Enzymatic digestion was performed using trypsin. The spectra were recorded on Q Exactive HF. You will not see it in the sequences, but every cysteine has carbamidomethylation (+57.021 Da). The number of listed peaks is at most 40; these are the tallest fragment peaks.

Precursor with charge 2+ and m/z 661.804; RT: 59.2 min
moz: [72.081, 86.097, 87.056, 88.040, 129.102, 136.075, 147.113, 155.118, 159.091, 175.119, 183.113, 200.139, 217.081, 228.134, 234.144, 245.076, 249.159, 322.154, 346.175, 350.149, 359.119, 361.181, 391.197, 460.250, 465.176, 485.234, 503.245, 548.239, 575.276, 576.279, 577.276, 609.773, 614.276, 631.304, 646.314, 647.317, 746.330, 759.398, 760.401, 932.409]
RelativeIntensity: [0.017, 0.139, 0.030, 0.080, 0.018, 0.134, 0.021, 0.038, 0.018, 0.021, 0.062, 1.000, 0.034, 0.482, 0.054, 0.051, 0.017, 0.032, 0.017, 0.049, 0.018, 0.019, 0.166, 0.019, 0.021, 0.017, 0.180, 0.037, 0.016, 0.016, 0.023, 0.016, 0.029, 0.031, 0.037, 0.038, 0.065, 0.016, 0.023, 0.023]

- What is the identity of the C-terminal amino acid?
  Lysine, K.

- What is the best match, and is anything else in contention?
  NIYWDQPGDSK, secure

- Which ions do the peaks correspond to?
  86.097: immonium L/I; 87.056: a1; 88.040: immonium D; 129.102: y1-H2O; 136.075: immonium Y; 147.113: y1; 159.091: immonium W; 200.139: a2; 228.134: b2; 234.144: y2; 322.154: internal YW-CO; 350.149: internal YW; 391.197: b3; 465.176: internal YWD; 485.234: y5-H2O; 503.245: y5; 548.239: y9²⁺; 577.276: b4; 614.276: y6-NH3; 631.304: y6; 746.330: y7; 932.409: y8
Looks chimeric with: DENTTLADVADR/2 at m/z 660.31, with 175.119: y1; 245.076: b2; 359.119: b3; 361.181: y3; 460.250: y4; 575.276: y5; 646.314: y6; 759.398: y7